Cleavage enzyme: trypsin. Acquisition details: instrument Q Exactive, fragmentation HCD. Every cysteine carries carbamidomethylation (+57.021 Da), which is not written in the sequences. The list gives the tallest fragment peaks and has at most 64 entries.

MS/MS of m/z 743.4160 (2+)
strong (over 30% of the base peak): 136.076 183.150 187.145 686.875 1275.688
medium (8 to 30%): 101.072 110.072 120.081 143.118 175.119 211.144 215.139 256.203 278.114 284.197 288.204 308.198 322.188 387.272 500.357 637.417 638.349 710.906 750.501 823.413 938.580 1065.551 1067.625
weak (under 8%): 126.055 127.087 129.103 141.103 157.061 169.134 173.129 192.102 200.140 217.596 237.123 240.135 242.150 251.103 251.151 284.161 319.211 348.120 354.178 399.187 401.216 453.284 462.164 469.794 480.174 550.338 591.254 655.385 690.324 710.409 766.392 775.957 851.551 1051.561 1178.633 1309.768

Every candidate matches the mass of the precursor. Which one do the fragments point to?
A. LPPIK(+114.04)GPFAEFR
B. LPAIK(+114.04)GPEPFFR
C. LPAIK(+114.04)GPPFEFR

Selected: A, LPPIK(+114.04)GPFAEFR.

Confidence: secure
Ion assignments: 175.12 is y1 | 322.19 is y2 | 766.39 is y6 | 823.41 is y7 | 1065.55 is y8 | 1178.63 is y9 | 1275.69 is y10 | 638.35 is y10²⁺ | 686.88 is y11²⁺ | 211.14 is b2 | 308.20 is b3 | 183.15 is a2 | 453.28 is internal PIK(+114.04) | 550.34 is internal PPIK(+114.04) | 120.08 is imm F